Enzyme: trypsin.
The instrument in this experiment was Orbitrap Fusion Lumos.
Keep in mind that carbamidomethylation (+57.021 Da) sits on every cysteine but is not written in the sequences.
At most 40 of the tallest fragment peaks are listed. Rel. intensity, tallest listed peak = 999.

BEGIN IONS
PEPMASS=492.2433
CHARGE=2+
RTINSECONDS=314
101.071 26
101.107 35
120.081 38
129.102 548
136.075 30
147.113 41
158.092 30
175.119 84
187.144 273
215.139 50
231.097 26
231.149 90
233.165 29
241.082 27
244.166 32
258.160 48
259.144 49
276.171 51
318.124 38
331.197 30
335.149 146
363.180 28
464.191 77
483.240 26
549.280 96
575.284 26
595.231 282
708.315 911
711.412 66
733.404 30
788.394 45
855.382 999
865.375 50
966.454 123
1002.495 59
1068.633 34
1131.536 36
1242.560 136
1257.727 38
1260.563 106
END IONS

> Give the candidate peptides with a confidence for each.
  KFLMECR: 0.99

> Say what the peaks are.
y1 +R 175.119
y2 +C 335.149
y3 +E 464.191
y4 +M 595.231
y5 +L 708.315
y6 +F 855.382
b2 +KF 276.171
y1-NH3 158.092
y2-NH3 318.124
b2-H2O 258.160
b2-NH3 259.144
a1 101.107
precursor-H2O++ 483.240
imm(F) 120.081

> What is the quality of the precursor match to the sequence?
The theoretical value, m/z 492.2437, yields a relative error of -0.8 ppm.

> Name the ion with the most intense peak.
The ion y6 gives the peak at m/z 855.382; it corresponds to the last 6 residues (FLMECR), charge 1+.

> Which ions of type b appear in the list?
b2.